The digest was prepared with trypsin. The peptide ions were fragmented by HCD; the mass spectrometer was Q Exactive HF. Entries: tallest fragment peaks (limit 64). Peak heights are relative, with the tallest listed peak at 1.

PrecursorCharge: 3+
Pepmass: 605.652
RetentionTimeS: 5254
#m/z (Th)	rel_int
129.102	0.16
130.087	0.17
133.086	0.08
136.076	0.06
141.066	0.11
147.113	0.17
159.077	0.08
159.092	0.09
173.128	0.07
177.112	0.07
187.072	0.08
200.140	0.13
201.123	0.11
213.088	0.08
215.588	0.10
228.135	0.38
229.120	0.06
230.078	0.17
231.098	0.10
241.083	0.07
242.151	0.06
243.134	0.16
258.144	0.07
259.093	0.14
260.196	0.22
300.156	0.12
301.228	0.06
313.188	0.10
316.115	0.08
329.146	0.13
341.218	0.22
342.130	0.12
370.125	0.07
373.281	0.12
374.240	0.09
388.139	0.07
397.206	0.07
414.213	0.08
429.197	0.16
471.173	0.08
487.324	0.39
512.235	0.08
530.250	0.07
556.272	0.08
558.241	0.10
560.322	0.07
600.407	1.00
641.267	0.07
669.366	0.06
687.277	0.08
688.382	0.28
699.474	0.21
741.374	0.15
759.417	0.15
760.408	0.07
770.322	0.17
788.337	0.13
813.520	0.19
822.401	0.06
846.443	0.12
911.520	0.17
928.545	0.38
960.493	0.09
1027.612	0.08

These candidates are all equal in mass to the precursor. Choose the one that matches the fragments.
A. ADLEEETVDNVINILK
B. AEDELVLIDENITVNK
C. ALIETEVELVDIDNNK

The peptide is ADLEEETVDNVINILK (A).

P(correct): 99%
What each peak is: 147.113 y1+ | 260.196 y2+ | 373.281 y3+ | 487.324 y4+ | 600.407 y5+ | 699.474 y6+ | 813.520 y7+ | 928.545 y8+ | 1027.612 y9+ | 187.072 b2+ | 300.156 b3+ | 429.197 b4+ | 558.241 b5+ | 687.277 b6+ | 788.337 b7+ | 129.102 y1-H2O+ | 130.087 y1-NH3+ | 911.520 y8-NH3+ | 770.322 b7-H2O+ | 159.077 a2+ | 173.128 int TV-CO | 200.140 int IN-CO | 201.123 int TV | 213.088 int ET-H2O | 228.135 int IN | 229.120 int DL | 230.078 int DN | 231.098 int ET | 241.083 int EE-H2O | 243.134 int LE | 259.093 int EE | 329.146 int VDN | 341.218 int INI